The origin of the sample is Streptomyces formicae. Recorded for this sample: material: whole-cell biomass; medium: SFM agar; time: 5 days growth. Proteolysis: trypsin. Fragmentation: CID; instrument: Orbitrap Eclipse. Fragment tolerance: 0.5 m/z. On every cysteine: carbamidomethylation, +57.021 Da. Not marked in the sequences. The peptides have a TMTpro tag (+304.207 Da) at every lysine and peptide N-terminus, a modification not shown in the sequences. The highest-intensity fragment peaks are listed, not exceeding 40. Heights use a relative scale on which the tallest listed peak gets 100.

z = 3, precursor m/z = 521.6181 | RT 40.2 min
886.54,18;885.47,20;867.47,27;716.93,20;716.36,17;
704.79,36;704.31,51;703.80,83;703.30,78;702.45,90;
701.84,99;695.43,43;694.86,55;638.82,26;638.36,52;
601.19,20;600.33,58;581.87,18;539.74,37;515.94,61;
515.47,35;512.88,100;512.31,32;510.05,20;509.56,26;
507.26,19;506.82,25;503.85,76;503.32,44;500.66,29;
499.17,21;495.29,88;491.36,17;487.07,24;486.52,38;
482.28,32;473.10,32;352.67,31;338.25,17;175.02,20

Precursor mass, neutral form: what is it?
A neutral mass of 1561.832 Da follows from (m/z − 1.00728) × 3.

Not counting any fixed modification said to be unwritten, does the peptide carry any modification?
No reportable modification.

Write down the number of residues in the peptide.
A total of 11 residues.

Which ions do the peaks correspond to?
175.02 -> y1 | 352.67 -> b3²⁺ | 482.28 -> b5²⁺ | 503.32 -> y5 | 515.94 -> p-H2O³⁺ | 600.33 -> y6 | 601.19 -> y6 iso1 | 638.36 -> b9²⁺ | 694.86 -> b10²⁺

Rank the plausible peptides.
RNEMQPGTGIR
Certainty: 0.98
Lower-ranked matches: none

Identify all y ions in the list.
y1, y5 and y6.

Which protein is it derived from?
Preprotein translocase subunit YajC (KY5_1301c, A0A291Q3N5), residues 34 to 44.